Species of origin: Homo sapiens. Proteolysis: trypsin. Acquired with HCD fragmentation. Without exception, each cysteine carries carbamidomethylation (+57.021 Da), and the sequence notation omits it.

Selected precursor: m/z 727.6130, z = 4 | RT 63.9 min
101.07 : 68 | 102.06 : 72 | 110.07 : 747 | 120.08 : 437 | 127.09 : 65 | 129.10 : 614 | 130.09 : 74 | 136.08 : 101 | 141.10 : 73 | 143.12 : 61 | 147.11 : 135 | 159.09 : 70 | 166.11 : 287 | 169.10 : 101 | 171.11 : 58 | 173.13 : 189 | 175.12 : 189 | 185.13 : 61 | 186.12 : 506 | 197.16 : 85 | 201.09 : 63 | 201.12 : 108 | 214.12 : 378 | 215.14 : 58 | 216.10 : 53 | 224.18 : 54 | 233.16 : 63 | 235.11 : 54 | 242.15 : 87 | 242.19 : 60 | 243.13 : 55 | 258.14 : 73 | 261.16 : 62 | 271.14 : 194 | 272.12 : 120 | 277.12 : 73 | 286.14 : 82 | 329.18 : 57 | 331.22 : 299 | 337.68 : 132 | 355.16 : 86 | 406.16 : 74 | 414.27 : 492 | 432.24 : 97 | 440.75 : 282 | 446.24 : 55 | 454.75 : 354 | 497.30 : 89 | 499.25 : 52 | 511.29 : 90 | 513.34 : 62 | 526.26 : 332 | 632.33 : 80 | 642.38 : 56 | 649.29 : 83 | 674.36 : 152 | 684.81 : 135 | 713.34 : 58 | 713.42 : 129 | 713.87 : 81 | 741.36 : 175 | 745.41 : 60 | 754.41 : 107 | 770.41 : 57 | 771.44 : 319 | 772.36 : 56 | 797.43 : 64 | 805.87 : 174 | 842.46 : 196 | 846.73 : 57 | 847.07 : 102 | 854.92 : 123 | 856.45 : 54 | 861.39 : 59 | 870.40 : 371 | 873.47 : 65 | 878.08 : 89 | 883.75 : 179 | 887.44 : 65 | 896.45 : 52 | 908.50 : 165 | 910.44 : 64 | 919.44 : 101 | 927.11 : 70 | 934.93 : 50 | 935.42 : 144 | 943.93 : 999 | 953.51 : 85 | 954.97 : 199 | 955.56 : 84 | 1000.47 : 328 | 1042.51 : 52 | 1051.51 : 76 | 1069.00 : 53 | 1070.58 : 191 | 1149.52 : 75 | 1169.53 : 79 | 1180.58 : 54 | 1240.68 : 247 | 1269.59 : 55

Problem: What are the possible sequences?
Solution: KLQSLSNHLFEELAMDVYDEVDRR
Conf.: firm
Competing matches: nothing close

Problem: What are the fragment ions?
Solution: 101.07 = immonium Q | 102.06 = immonium E | 110.07 = immonium H | 120.08 = immonium F | 136.08 = immonium Y | 166.11 = y2²⁺ | 173.13 = SL-CO internal | 175.12 = y1 | 185.13 = LA internal | 201.12 = SL internal | 215.14 = EL-CO internal | 216.10 = QS internal | 224.18 = b2-H2O | 233.16 = LF-CO internal | 242.15 = LQ internal | 242.19 = b2 | 243.13 = EL internal | 261.16 = LF internal | 277.12 = FE internal | 329.18 = LQS internal | 331.22 = y2 | 337.68 = y5²⁺ | 406.16 = FEE internal | 454.75 = b8²⁺ | 511.29 = b9²⁺ | 526.26 = y8²⁺ | 649.29 = y10²⁺ | 674.36 = y5 | 684.81 = y11²⁺ | 713.87 = b12²⁺ | 741.36 = y12²⁺ | 754.41 = b7-NH3 | 770.41 = b13²⁺ | 771.44 = b7 | 772.36 = y6-NH3 | 805.87 = y13²⁺ | 846.73 = y21³⁺ | 847.07 = y21³⁺ iso1 | 861.39 = y14-H2O²⁺ | 870.40 = y14²⁺ | 908.50 = b8 | 927.11 = y23³⁺ | 934.93 = y15-H2O²⁺ | 935.42 = y7-NH3 | 943.93 = y15²⁺ | 1000.47 = y16²⁺ | 1051.51 = y8 | 1069.00 = y17²⁺ | 1149.52 = y9-NH3 | 1169.53 = y19²⁺ | 1269.59 = y21²⁺

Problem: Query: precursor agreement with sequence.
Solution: Referenced to the computed m/z of 727.6131, the error is -0.1 ppm.

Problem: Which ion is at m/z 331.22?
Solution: At m/z 331.22 the ion is y2, which denotes the last 2 residues (RR), charge 1+.